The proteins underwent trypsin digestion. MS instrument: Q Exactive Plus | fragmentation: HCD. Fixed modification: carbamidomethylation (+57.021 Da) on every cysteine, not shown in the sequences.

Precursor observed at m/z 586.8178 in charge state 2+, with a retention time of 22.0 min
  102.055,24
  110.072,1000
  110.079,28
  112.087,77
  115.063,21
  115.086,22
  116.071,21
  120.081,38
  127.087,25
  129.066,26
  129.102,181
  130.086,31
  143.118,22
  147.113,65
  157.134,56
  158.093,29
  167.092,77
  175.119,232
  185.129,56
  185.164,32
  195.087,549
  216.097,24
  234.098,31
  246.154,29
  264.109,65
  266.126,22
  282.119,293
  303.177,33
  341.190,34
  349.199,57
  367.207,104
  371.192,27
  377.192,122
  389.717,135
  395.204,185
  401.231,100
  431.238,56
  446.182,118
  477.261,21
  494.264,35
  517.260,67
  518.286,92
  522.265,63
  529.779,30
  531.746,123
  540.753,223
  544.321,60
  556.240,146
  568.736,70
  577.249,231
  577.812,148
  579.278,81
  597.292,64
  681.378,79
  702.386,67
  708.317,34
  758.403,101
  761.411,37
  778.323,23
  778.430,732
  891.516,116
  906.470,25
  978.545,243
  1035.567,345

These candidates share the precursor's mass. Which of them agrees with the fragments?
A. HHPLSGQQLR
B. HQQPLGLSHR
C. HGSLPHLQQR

Best fit: C
Ion matches (b and y): 5 for A, 5 for B and 15 for C.

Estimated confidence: confident
Peak labels: 175.119 -> y1 +R | 303.177 -> y2 +Q | 431.238 -> y3 +Q | 544.321 -> y4 +L | 681.378 -> y5 +H | 341.190 -> y5++ | 778.430 -> y6 +P | 389.717 -> y6++ | 891.516 -> y7 +L | 978.545 -> y8 +S | 1035.567 -> y9 +G | 518.286 -> y9++ | 195.087 -> b2 +HG | 282.119 -> b3 +S | 395.204 -> b4 +L | 158.093 -> y1-NH3 | 761.411 -> y6-NH3 | 264.109 -> b3-H2O | 377.192 -> b4-H2O | 167.092 -> a2 | 367.207 -> a4 | 577.812 -> p-H2O++ | 110.072 -> imm H | 112.087 -> imm R-NH3